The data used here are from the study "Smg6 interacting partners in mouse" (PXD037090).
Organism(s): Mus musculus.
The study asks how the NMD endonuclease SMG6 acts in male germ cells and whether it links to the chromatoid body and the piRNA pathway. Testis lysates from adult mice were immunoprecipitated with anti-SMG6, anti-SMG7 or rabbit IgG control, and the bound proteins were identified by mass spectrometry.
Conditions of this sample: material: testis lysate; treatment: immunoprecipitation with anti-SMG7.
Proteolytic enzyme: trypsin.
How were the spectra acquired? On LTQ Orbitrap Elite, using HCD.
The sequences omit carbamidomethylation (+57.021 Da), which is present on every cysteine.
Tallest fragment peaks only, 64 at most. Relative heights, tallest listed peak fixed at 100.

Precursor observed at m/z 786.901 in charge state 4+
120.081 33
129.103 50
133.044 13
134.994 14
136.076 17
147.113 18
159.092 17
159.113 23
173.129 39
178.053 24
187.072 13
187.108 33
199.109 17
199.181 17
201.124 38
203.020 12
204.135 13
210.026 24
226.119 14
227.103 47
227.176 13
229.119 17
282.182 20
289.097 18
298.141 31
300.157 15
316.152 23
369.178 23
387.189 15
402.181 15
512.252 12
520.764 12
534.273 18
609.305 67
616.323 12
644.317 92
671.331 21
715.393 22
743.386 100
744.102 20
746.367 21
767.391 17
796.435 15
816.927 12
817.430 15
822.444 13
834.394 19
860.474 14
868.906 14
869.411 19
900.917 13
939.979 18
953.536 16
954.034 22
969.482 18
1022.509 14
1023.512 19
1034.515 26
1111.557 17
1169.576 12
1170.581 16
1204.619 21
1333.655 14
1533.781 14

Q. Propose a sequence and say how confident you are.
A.
1. NRFPEVPEAACQLVSLEGLSLYHNCLK (high, 99%)

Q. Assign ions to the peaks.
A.
- 120.08: immonium F
- 129.10: y(1)-18
- 133.04: immonium C(cam)
- 136.08: immonium Y
- 147.11: y(1)
- 298.14: internal PEA
- 300.16: internal LEG
- 369.18: internal PEAA
- 387.19: internal SLEG
- 402.18: internal CQL
- 512.25: b(9)-17^2
- 520.76: b(9)^2
- 534.27: y(4)
- 616.32: a(5)
- 644.32: b(5)
- 671.33: y(5)
- 715.39: a(6)
- 743.39: b(6)
- 767.39: y(13)^2
- 816.93: y(14)^2
- 817.43: y(14)^2 iso1
- 834.39: y(6)
- 969.48: b(8)
- 1022.51: b(9)-18
- 1034.52: y(8)
- 1111.56: b(10)
- 1204.62: y(10)
- 1333.66: y(11)
- 1533.78: y(13)

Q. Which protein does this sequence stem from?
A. Leucine-rich repeat and calponin homology domain-containing protein 4 (Lrch4, Q921G6), residues 78 to 104; the same sequence is also encoded elsewhere (other genes: 2).